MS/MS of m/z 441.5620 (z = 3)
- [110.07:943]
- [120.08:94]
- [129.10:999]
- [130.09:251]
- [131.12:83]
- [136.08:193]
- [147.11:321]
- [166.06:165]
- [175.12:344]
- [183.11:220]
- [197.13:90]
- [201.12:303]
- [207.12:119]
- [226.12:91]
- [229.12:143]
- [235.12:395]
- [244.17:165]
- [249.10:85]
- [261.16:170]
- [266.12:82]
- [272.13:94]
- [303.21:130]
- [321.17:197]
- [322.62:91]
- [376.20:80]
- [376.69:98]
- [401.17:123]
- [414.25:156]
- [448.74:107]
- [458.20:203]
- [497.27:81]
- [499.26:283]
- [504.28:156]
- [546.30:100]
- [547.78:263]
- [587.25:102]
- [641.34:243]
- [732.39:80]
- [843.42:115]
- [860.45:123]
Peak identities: 147.11 [y1 +K], 261.16 [y2 +N], 732.39 [y6], 860.45 [y7 +Q], 499.26 [y8++ +H], 547.78 [y9++ +P], 229.12 [b2 +LD], 129.10 [y1-H2O], 130.09 [y1-NH3], 843.42 [y7-NH3], 201.12 [a2], 110.07 [Imm-H]
Peptide matches:
#1 LDPHQKDDINK - high, 99%
Modified residues: none | Formula: C56H91N17O20 | Calculated monoisotopic mass: 1321.6626 Da | Error: +1.2 ppm | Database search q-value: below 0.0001 | Organism: Mus musculus | Measured neutral mass: 1321.664 Da | Order not shown by the fragments: L1-D2, K6-I9

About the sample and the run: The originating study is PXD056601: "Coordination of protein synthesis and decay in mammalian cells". Taxonomy: Mus musculus. The proteins were cleaved with trypsin. Mass spectrometer: Orbitrap Exploris 480. Fragmentation method: HCD.